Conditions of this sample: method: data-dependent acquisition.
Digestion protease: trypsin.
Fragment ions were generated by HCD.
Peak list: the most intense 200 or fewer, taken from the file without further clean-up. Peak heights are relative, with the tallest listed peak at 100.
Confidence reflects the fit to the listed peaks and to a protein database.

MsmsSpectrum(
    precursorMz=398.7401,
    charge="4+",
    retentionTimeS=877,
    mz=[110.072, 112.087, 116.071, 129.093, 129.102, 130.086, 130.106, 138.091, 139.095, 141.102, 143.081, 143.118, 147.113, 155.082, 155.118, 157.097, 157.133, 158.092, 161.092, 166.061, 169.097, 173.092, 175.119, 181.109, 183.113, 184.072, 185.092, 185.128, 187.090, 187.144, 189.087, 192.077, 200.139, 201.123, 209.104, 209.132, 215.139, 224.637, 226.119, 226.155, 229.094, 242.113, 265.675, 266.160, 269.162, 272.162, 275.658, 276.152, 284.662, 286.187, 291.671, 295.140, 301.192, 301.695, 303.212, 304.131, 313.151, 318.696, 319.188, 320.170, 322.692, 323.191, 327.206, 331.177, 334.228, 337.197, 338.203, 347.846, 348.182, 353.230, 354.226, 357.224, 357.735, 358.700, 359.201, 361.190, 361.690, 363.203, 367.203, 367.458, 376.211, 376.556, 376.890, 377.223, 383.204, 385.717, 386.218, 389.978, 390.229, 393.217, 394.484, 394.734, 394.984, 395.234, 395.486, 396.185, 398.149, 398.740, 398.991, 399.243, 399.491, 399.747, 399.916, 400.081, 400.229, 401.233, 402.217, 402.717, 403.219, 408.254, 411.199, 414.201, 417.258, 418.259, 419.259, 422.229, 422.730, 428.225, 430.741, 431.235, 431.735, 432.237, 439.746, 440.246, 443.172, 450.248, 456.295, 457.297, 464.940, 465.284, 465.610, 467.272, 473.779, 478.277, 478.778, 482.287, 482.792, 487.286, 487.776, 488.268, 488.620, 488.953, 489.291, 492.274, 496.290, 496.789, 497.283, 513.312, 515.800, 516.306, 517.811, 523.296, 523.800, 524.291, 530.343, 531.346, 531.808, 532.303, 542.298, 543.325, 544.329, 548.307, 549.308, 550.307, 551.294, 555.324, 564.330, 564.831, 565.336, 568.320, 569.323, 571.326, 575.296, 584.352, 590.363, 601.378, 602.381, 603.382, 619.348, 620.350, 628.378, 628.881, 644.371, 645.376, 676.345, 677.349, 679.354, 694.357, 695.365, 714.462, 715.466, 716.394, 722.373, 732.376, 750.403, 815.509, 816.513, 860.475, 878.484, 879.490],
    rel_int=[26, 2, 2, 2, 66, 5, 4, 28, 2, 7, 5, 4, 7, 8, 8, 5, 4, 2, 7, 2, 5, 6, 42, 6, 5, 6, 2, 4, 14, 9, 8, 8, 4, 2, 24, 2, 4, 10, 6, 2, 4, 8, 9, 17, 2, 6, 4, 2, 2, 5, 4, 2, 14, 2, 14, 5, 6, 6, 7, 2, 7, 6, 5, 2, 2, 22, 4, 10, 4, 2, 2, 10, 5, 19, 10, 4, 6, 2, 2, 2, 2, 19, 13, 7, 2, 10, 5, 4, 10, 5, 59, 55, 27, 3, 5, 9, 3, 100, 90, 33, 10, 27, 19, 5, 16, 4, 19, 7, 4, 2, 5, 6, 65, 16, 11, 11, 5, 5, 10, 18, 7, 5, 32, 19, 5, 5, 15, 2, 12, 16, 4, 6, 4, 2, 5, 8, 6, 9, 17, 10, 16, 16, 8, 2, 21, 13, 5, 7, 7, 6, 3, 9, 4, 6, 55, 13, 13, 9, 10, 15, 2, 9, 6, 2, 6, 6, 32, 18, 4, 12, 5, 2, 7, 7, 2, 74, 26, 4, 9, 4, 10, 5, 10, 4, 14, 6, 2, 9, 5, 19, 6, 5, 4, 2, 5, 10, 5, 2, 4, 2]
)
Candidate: KAHKPGSATIALNKR - almost certain
Mods: none | Formula: C69H122N24O19 | Calculated mass: 1590.9318 Da | Precursor mass error: -0.3 ppm | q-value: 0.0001 | Precursor neutral mass: 1590.931 Da | Stretches of unproven order: G6-A8
Peak labels: y1 175.119; y2 303.212; y3 417.258; y3++ 209.132; y4 530.343; y4++ 265.675; y5 601.378; y5++ 301.192; y6 714.462; y6++ 357.735; y7 815.509; y7++ 408.254; y10++ 515.800; y11++ 564.330; y11+++ 376.556; y12++ 628.378; y13+++ 464.940; y14+++ 488.620; b2 200.139; b3 337.197; b9 878.484; b9++ 439.746; b10++ 496.290; b11++ 531.808; y1-NH3 158.092; y2-NH3 286.187; y4-NH3 513.312; y5-NH3 584.352; y9-NH3++ 478.778; y11-H2O++ 555.324; b2-NH3 183.113; b3-H2O 319.188; b3-NH3 320.170; b4-NH3++ 224.637; b9-H2O 860.475; b9-H2O++ 430.741; b9-NH3++ 431.235; b10-NH3++ 487.776; b11-NH3++ 523.296; prec-NH3++++ 394.484; prec++++ 398.740; PG internal 155.082; IA-CO internal 157.133; AT internal 173.092; AH-CO internal 181.109; IA internal 185.128; TI-CO internal 187.144; AH internal 209.104; TI internal 215.139; KP internal 226.155; PGS internal 242.113; HK internal 266.160; PGSA internal 313.151; PGSAT internal 414.201; H immonium 110.072; R-NH3 immonium 112.087; y5++ 13C 301.695; b3 13C 338.203; y11+++ 13C 376.890; y11+++ 13C2 377.223; prec-NH3++++ 13C 394.734; prec-NH3++++ 13C2 394.984; prec-NH3++++ 13C3 395.234; prec++++ 13C 398.991; prec++++ 13C2 399.243; prec++++ 13C3 399.491; y3 13C 418.259; b9-NH3++ 13C 431.735; b9-NH3++ 13C2 432.237; b9++ 13C 440.246; y14+++ 13C 488.953; y14+++ 13C2 489.291; b10++ 13C 496.789; y10++ 13C 516.306; b11-NH3++ 13C 523.800; y4 13C 531.346; y11++ 13C 564.831; y11++ 13C2 565.336; y5 13C 602.381; y5 13C2 603.382; y12++ 13C 628.881; y6 13C 715.466; y7 13C 816.513; b9 13C 879.490